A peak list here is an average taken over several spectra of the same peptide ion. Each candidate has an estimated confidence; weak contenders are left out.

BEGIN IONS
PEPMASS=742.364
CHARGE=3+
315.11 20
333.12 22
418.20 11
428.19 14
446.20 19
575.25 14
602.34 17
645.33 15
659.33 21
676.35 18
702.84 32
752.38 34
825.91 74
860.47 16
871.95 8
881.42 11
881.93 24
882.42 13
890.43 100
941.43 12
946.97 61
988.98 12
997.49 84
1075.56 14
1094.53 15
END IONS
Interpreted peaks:
b3-H2O 315.11
b3 333.12
a4 418.20
b4-H2O 428.19
b4 446.20
b5 575.25
y11++ 645.33
y5-NH3 659.33
y5 676.35
y12++ 702.84
y13++ 752.38
y14++ 825.91
y7 860.47
y15-H2O++ 881.42
y15++ 890.43
y16++ 946.97
y17-NH3++ 988.98
y17++ 997.49
y9 1075.56
Hits:
1. AC[Carbamidomethyl]TIEFVDDVQSAINHIHR (confidence 0.99)
Modifications: carbamidomethylation on C2
Elemental formula: C95H149N29O31S
Calculated monoisotopic mass: 2224.0695 Da
Explained intensity: 87%
Backbone bonds with an ion: 10 of 18
Order not fixed by the main ion series: A1-C2, D9-V10, Q11-S12, A13-I14, N15-R19

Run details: Species sampled: Zea mays. Fragmentation was done with CID.